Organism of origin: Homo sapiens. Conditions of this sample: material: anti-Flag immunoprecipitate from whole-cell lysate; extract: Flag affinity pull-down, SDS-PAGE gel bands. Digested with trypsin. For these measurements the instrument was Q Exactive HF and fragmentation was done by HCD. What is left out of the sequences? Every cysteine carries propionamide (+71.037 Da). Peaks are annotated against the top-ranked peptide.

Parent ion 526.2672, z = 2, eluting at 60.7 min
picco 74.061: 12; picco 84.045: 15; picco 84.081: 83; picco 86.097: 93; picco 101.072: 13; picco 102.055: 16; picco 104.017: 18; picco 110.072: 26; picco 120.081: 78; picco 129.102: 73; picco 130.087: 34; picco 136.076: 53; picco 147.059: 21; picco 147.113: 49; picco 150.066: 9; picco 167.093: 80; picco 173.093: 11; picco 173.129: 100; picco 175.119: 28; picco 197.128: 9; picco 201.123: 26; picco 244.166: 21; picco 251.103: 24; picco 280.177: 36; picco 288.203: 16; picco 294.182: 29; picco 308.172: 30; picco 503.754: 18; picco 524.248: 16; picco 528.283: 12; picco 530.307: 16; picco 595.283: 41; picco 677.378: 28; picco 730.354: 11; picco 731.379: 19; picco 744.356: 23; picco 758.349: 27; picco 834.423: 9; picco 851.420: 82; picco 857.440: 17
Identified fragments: 175.119 is y1 | 288.203 is y2 | 530.307 is y4 | 677.378 is y5 | 851.420 is y6 | 201.123 is b2 | 74.061 is a1 | 173.129 is a2 | 84.045 is imm. Q-17 | 86.097 is imm. L/I | 101.072 is imm. Q | 120.081 is imm. F
Putative peptide: TVCFQNLR (strong)
Modifications: only the fixed ones | Mass error: -7.8 ppm | Backbone bonds with an ion: 5 of 7 | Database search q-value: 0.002 | Source protein: Cytoplasmic FMR1-interacting protein 1 (CYFIP1, Q7L576) | Location: 991-998 | Stretches of unproven order: T1-V2, Q5-N6